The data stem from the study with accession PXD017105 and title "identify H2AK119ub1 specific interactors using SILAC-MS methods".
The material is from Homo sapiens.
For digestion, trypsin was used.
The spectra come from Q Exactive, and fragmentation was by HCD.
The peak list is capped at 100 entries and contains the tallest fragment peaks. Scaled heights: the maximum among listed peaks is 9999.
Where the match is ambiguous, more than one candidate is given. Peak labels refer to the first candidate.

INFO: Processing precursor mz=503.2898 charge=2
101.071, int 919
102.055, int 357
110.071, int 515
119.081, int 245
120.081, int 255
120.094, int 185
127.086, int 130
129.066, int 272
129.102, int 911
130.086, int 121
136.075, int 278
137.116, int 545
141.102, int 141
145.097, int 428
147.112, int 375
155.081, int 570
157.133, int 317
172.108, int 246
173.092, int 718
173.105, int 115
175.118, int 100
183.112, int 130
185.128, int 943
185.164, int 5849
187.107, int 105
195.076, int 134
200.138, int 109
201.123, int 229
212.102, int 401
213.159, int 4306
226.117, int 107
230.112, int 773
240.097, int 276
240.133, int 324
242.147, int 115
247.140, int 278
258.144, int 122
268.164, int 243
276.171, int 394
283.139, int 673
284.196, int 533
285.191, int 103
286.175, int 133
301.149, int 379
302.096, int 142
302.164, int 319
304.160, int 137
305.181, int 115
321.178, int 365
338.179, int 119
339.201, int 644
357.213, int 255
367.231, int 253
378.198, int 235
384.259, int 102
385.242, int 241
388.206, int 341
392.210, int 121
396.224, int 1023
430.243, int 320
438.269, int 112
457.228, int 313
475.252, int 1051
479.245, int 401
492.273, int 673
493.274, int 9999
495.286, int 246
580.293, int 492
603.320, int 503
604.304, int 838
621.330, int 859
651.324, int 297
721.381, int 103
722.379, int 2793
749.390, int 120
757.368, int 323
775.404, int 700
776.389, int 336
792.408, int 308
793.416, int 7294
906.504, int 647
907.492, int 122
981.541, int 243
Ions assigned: 493.274 -> y5; 793.416 -> y8; 185.164 -> a2; 213.159 -> b2; 722.379 -> y7; 396.224 -> y4; 185.128 -> y1; 101.071 -> imm. Q; 621.330 -> y6; 604.304 -> y6-NH3; 230.112 -> int TQ; 173.092 -> int AT; 775.404 -> y8-H2O; 283.139 -> int QPG; 906.504 -> y9; 339.201 -> y3; 155.081 -> int PG; 284.196 -> b3; 145.097 -> int AT-CO; 212.102 -> int GPG; 301.149 -> int ATQ; 388.206 -> y8-H2O++; 776.389 -> y8-NH3; 247.140 -> y5++; 367.231 -> b4-H2O; 495.286 -> b5-H2O; 268.164 -> int LAT-H2O; 385.242 -> b4; 286.175 -> int LAT; 127.086 -> int PG-CO; 242.147 -> y2; 226.117 -> int QP
Candidate peptides:
  VLATQPGPGR(+10.01) (99%)
PTMs: a heavy SILAC label on R10 | Molecular formula: C37[13C]6H74N10[15N]4O13 | Calculated mass: 1004.5642 Da | Mass error: +0.8 ppm | Matched intensity: 75% | Backbone bonds with an ion: 9 of 9 | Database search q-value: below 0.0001 | Organism: Homo sapiens